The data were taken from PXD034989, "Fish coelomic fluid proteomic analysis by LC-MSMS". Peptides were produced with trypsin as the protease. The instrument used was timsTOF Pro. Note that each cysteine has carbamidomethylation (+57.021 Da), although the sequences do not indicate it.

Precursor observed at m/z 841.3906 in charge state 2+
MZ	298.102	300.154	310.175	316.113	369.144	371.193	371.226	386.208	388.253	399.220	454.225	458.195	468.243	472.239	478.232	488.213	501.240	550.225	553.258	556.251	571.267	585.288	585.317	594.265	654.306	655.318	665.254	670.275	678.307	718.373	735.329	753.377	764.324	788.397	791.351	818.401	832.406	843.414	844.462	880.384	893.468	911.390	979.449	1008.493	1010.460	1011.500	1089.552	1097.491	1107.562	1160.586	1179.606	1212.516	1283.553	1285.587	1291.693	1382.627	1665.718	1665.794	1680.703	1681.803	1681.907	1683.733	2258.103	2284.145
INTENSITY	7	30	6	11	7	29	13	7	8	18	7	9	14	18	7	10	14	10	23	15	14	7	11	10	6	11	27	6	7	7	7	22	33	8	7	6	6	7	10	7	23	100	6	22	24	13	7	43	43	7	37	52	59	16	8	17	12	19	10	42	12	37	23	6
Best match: AEVVADSVFVDMEDR (99%)
Elemental formula: C71H112N18O27S; Calculated mass: 1680.7665 Da; Matched intensity: 41%; Cleavages seen: 9 of 14; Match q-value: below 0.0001; Neutral mass: 1680.767 Da; Residues the ladder does not order: A1-V3, M12-R15
Fragment assignments:
* 300.154 = b(3)
* 371.226 = a(4)
* 399.220 = b(4)
* 550.225 = y(4)
* 585.288 = b(6)
* 654.306 = b(7)-H2O
* 665.254 = y(5)
* 753.377 = b(8)-H2O
* 764.324 = y(6)
* 911.390 = y(7)
* 1010.460 = y(8)
* 1097.491 = y(9)
* 1212.516 = y(10)
* 1283.553 = y(11)
* 1382.627 = y(12)